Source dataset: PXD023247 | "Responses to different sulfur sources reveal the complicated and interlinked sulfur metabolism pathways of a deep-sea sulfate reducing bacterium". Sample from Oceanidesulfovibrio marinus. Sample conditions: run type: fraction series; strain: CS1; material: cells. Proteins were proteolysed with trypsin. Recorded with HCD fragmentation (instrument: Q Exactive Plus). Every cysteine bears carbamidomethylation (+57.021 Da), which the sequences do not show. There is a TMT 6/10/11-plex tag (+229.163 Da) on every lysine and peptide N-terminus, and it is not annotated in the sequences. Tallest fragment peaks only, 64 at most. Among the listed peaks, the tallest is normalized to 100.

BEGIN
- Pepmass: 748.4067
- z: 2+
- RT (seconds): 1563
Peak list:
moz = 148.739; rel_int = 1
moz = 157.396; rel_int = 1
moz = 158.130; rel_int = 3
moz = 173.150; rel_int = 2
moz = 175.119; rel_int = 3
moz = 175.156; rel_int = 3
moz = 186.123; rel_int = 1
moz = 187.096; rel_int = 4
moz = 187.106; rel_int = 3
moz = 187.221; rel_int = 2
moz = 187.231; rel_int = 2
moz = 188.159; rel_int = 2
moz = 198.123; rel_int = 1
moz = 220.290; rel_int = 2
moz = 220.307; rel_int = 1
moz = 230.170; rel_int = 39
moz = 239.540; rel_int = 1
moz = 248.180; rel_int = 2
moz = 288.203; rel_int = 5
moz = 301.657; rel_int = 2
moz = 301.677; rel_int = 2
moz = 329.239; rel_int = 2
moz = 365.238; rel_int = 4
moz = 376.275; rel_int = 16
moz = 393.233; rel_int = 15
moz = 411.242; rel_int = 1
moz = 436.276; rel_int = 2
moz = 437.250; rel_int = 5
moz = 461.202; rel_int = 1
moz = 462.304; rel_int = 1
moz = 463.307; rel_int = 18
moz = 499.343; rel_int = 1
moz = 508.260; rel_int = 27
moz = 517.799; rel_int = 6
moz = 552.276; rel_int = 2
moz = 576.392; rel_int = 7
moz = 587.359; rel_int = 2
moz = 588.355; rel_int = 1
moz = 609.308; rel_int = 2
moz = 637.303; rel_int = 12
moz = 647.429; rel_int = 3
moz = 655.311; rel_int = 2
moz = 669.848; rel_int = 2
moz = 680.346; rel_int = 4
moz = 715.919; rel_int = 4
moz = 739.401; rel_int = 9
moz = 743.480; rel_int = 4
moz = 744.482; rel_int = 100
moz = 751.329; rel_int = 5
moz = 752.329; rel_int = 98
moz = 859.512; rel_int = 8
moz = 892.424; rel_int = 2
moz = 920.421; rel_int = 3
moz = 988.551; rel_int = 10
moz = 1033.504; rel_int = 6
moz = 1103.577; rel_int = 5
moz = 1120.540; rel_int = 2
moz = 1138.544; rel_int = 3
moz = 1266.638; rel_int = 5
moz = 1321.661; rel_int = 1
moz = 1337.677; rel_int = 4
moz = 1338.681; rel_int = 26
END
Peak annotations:
376.275	y1
463.307	y2
576.392	y3
647.429	y4
744.482	y5
859.512	y6
988.551	y7
1103.577	y8
393.233	b1
508.260	b2
637.303	b3
752.329	b4
920.421	b6
1033.504	b7
1120.540	b8
365.238	a1
609.308	a3
892.424	a6
739.401	p-H2O++
230.170	whole tag
Candidate sequences: {"YN[+0.9840]EDPALSK": 0.99}
Calculated monoisotopic mass: 1494.7972 Da | Precursor error: +1.1 ppm | Bond coverage: 8 of 8 | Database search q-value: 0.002 | Protein match: Uncharacterized protein (DQK91_14095, A0A6P1ZE46) | Protein's organism: Oceanidesulfovibrio marinus